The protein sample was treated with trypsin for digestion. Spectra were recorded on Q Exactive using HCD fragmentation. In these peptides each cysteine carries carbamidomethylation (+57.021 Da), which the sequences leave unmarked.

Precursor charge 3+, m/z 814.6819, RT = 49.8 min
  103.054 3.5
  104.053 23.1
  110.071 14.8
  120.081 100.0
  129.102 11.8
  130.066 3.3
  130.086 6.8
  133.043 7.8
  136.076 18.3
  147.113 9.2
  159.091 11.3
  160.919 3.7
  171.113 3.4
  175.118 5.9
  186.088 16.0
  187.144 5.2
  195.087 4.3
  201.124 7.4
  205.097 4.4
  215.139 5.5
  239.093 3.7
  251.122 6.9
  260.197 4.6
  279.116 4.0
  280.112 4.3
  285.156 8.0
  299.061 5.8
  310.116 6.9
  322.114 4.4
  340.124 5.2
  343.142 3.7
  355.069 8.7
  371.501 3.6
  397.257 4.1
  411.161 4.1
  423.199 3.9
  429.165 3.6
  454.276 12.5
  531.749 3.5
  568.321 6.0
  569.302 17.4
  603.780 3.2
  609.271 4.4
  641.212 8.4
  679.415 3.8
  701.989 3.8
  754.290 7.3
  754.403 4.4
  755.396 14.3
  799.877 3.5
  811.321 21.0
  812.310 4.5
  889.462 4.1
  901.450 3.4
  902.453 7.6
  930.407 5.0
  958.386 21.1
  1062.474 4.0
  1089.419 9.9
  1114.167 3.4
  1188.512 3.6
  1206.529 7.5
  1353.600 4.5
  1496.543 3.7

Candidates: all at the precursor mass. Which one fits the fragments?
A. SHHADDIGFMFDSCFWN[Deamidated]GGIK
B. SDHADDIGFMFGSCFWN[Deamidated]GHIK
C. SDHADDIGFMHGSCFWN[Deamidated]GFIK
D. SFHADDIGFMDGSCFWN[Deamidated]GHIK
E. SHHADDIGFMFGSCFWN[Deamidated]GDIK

B, SDHADDIGFMFGSCFWN[Deamidated]GHIK. The b and y ions that match come to 2 for A, 20 for B, 10 for C, 12 for D and 2 for E.

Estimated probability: 95%
Interpreted peaks:
104.053  immonium M
110.071  immonium H
120.081  immonium F
129.102  y1-H2O
130.086  y1-NH3
133.043  immonium C(cam)
147.113  y1
159.091  immonium W
171.113  internal IG
195.087  internal GH
205.097  internal GF
251.122  internal FM-CO
260.197  y2
279.116  internal FM
285.156  y5++
310.116  internal N[Deamidated]GH
322.114  b3-H2O
340.124  b3
397.257  y3
411.161  b4
423.199  internal N[Deamidated]GHI
454.276  y4
531.749  y8++
569.302  y5
603.780  y10++
641.212  b6
754.290  b7
755.396  y6
811.321  b8
902.453  y7
958.386  b9
1062.474  y8
1089.419  b10
1188.512  y10-H2O
1206.529  y10
1353.600  y11